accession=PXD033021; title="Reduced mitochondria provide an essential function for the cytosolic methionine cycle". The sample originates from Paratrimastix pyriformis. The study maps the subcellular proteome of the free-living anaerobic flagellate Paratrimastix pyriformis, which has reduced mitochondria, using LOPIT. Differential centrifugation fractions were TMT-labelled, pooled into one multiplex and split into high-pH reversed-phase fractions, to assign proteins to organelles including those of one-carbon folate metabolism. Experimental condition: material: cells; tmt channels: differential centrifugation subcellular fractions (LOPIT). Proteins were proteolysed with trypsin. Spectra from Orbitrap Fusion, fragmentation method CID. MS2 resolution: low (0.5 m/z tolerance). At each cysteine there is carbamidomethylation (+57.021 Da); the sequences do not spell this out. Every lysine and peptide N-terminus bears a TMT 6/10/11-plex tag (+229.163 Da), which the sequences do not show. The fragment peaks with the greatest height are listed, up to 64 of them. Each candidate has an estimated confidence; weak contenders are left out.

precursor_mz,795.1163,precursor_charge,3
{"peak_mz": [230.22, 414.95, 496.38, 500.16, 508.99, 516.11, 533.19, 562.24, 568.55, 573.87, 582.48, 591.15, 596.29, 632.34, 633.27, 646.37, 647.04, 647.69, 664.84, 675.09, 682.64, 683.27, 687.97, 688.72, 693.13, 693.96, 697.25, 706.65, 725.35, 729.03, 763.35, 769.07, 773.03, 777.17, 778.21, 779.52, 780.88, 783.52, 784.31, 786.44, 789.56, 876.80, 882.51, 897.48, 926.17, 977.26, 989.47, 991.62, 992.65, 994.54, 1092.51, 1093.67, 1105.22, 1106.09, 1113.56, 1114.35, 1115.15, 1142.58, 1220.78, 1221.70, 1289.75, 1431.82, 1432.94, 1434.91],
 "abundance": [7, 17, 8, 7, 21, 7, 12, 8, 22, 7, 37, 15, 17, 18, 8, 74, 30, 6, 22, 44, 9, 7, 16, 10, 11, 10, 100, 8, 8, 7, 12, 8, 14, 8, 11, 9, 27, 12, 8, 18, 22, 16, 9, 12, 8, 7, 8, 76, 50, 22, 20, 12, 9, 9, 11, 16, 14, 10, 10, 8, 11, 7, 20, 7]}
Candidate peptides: {"KLQSTFQTPVYVTQER": "99%"}
Monoisotopic mass: 2382.3313 Da
Precursor mass error: -1.8 ppm
Precursor neutral mass: 2382.327 Da
Ion assignments: b3^2 414.95, y8^2 496.38, b5^2 508.99, y4-17 516.11, y4 533.19, b6^2 582.48, y5 632.34, y5 iso1 633.27, b7^2 646.37, b2-18 682.64, b8-18^2 687.97, b8^2 697.25, y13^2 or y6-17 778.21, b11^2 876.80, b4-18 897.48, b12^2 926.17, y8 991.62, y8 iso1 992.65, y9 1092.51, y9 iso1 1093.67, b15^2 1105.22, y10 1220.78, y10 iso1 1221.70